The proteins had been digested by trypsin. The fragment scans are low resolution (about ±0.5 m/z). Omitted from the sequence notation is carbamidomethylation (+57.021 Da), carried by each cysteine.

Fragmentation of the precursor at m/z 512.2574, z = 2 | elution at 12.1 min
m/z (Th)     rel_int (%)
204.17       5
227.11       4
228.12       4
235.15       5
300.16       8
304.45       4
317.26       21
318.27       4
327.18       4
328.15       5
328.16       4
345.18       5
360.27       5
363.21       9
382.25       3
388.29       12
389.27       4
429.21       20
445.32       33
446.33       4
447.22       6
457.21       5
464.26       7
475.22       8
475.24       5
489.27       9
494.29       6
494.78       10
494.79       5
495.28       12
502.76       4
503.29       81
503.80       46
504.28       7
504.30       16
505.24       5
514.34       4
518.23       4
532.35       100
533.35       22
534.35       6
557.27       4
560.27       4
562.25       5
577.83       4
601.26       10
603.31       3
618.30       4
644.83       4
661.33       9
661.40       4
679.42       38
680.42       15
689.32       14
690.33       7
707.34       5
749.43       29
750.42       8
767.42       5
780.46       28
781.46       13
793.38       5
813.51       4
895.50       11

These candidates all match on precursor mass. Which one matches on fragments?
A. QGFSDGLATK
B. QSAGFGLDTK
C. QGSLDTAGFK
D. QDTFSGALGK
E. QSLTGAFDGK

Pick D, QDTFSGALGK.

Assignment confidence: near certain
Annotation:
- y2, 204.17
- y3, 317.26
- y4, 388.29
- y5, 445.32
- y6, 532.35
- y7, 679.42
- y8, 780.46
- y9, 895.50
- b3, 345.18
- b7, 707.34
- y3-NH3, 300.16
- y6-H2O, 514.34
- y7-H2O, 661.33
- b2-NH3, 227.11
- b3-H2O, 327.18
- b3-NH3, 328.15
- b4-NH3, 475.22
- b5-NH3, 562.25
- b6-H2O, 618.30
- b7-H2O, 689.32
- a4, 464.26
- p-H2O²⁺, 503.29
- y4 M+1, 389.27
- y5 M+1, 446.33
- y6 M+1, 533.35
- y7 M+1, 680.42
- y8 M+1, 781.46